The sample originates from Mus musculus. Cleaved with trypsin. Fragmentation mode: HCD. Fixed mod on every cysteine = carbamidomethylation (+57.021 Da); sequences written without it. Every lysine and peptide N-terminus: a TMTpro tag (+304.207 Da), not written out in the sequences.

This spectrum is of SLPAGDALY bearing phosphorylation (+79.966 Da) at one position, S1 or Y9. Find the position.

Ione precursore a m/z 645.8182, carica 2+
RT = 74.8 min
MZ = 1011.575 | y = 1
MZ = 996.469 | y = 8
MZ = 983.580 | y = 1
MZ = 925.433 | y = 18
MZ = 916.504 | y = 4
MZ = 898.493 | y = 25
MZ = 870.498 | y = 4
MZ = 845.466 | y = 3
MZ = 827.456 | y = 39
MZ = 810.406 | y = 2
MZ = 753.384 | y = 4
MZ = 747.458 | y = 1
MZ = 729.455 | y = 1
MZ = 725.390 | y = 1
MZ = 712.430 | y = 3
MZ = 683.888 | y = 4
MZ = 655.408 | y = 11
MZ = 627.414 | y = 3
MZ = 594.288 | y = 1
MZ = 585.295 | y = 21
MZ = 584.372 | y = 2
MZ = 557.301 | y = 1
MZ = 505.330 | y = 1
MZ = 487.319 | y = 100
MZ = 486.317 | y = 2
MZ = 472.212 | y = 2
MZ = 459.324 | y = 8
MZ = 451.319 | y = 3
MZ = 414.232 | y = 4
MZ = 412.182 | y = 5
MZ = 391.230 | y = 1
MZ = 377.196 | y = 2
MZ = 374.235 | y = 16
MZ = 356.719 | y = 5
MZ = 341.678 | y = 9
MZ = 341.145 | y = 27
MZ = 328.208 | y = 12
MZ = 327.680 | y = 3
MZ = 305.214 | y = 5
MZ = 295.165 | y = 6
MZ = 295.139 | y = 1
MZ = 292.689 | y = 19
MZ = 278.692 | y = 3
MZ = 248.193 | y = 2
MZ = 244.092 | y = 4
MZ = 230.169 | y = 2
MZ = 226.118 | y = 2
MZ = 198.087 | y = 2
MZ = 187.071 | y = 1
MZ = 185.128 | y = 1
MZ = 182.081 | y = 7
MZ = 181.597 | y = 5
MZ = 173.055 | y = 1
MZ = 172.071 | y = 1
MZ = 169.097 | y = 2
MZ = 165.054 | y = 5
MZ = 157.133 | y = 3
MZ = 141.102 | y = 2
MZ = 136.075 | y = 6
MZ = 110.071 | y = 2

The modification is located at S1, i.e. S(+79.97)LPAGDALY. b2 at 585.295, b6 at 925.433 and b7 at 996.469 can be explained by S1 but not by Y9.

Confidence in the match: 99%
Fragment annotation: 136.075 -> Y immonium, 141.102 -> int(PA-28), 157.133 -> int(AL-28), 169.097 -> int(PA), 173.055 -> int(GD), 182.081 -> y1, 185.128 -> int(AL), 187.071 -> int(DA), 226.118 -> int(PAG), 244.092 -> int(AGD), 295.165 -> y2, 305.214 -> cleaved tag, 341.145 -> int(PAGD), 412.182 -> int(PAGDA), 472.212 -> b1, 487.319 -> b2-98, 557.301 -> a2, 584.372 -> b3-98, 585.295 -> b2, 655.408 -> b4-98, 712.430 -> b5-98, 725.390 -> a4, 753.384 -> b4, 810.406 -> b5, 827.456 -> b6-98, 898.493 -> b7-98, 925.433 -> b6, 996.469 -> b7, 1011.575 -> b8-98